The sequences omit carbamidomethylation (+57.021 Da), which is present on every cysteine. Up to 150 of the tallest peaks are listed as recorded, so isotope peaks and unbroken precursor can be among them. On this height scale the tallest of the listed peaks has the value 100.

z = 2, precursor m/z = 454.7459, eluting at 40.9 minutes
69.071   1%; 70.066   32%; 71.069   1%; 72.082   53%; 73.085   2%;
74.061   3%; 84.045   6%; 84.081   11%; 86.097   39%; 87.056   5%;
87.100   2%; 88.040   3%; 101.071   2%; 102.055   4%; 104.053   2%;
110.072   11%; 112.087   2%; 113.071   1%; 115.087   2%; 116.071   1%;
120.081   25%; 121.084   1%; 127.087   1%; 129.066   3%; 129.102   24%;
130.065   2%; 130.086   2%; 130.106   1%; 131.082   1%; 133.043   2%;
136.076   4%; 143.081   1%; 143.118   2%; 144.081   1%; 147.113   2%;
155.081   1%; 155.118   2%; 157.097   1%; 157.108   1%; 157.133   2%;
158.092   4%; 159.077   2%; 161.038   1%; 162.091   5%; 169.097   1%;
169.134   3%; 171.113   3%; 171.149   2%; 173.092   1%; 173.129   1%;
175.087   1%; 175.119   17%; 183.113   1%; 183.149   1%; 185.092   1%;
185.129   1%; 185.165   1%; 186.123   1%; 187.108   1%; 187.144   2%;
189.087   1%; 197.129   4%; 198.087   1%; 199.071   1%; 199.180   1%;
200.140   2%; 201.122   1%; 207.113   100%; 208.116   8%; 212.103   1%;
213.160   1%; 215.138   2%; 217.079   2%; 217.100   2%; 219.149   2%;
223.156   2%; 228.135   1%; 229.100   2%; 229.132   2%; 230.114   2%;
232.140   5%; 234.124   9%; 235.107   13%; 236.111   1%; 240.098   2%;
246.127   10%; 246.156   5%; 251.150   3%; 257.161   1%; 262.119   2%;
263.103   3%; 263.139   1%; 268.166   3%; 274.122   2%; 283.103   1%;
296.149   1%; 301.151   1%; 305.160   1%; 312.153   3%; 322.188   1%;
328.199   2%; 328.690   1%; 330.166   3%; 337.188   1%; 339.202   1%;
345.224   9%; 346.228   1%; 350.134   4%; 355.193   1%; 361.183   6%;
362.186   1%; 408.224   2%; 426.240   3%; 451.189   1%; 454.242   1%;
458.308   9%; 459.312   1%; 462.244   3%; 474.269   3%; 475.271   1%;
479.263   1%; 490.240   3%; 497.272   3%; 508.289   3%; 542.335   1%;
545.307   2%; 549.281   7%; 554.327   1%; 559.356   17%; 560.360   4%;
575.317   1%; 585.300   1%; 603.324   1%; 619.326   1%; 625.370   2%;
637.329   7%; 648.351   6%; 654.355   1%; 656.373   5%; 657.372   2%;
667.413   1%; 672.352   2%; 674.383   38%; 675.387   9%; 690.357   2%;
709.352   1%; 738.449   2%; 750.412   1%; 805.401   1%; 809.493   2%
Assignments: [(175.119, "y(1) +R"), (246.156, "y(2) +A"), (345.224, "y(3) +V"), (458.308, "y(4) +L"), (559.356, "y(5) +T"), (674.383, "y(6) +D"), (235.107, "b(2) +SF"), (350.134, "b(3) +D"), (157.108, "y(1)-18"), (158.092, "y(1)-17"), (229.132, "y(2)-17"), (328.199, "y(3)-17"), (542.335, "y(5)-17"), (656.373, "y(6)-18"), (328.690, "y(6)-18^2+"), (217.100, "b(2)-18"), (207.113, "a(2)"), (143.118, "VA-28 internal"), (171.113, "VA internal"), (185.165, "LV-28 internal"), (187.144, "TL-28 internal"), (197.129, "TL-18 internal"), (213.160, "LV internal"), (215.138, "TL internal"), (263.103, "FD internal"), (312.153, "DTL-18 internal"), (330.166, "DTL internal"), (72.082, "V immonium"), (74.061, "T immonium"), (86.097, "L/I immonium"), (88.040, "D immonium"), (112.087, "R-17 immonium"), (120.081, "F immonium"), (73.085, "V immonium isotope"), (87.100, "L/I immonium isotope"), (121.084, "F immonium isotope"), (208.116, "a(2) isotope"), (236.111, "b(2) isotope"), (346.228, "y(3) isotope"), (459.312, "y(4) isotope"), (560.360, "y(5) isotope"), (657.372, "y(6)-18 isotope"), (675.387, "y(6) isotope")]
Best match: SFDTLVAR (confidence 99%)
Monoisotopic mass: 907.4763 Da
Matched intensity: 59%
Backbone bonds with an ion: 6 of 7
Source protein: Non-ribosomal peptide synthetase/polyketide synthase (MXAN_3779, Q1D5W2)
Organism: Myxococcus xanthus
Residues whose order the peaks leave open: S1-F2

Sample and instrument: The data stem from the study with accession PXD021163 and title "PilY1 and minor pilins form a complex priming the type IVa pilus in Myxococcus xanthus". The sample was prepared from Myxococcus xanthus DK 1622. Experimental condition: strain: DK1622 derivative. Digested with trypsin. Mass spectrometer used: Q Exactive.